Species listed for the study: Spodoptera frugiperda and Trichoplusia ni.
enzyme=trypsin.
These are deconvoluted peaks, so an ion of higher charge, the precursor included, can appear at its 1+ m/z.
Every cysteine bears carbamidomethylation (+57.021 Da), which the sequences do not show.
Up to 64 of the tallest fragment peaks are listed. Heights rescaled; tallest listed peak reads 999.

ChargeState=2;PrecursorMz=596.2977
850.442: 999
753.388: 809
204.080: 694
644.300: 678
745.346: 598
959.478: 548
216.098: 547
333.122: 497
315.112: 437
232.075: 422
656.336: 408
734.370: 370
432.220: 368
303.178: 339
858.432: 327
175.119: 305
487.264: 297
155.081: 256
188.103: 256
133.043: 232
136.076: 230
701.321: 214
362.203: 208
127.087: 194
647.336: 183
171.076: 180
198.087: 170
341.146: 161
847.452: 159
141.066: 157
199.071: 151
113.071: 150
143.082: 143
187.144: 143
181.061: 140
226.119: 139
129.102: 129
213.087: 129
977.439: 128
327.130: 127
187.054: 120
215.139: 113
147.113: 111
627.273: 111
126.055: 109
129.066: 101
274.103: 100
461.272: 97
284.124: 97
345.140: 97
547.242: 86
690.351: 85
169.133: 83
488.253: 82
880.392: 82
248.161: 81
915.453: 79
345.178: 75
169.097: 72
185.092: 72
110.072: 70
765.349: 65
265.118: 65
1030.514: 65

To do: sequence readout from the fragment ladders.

For precursor m/z 596.2977 and charge 2+: neutral mass 1190.581 Da.

y series, C-terminal residue first, counted from water plus a proton (19.018):
y1 147.113: +128.095 = K
y2 248.161: +101.048 = T
y3 362.203: +114.042 = N
y4 461.272: +99.069 = V
y? 647.336: +186.064 = maybe W, or A + D, or E + G; order not shown
y? 734.370: +87.034 = S
y? 847.452: +113.082 = L/I
The last y ion falls 344.14 short of MH+, which corresponds to unidentified residues

b-ion ladder, read starting at the N-terminus, from a single proton (1.007):
b2 216.098: +215.091 = maybe N + T, or Q + S; order not shown
b3 345.140: +129.042 = E

Sequence with mass gaps: [gap 215.091]ELS[gap 186.064]VNTK. Any L could be I.

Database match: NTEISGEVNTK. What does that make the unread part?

215.091: NT, 215.091 by calculation
186.064: GE, 186.064 by calculation
Whole peptide: calculated 1190.578 Da, measured 1190.581.

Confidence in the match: 0.99
Explained peaks: 129.10: y1-18 | 147.11: y1 | 188.10: a2 | 198.09: b2-18 | 199.07: b2-17 | 216.10: b2 | 248.16: y2 | 274.10: internal SGE | 327.13: b3-18 | 345.14: b3 | 345.18: y3-17 | 362.20: y3 | 461.27: y4 | 647.34: y6 | 734.37: y7 | 847.45: y8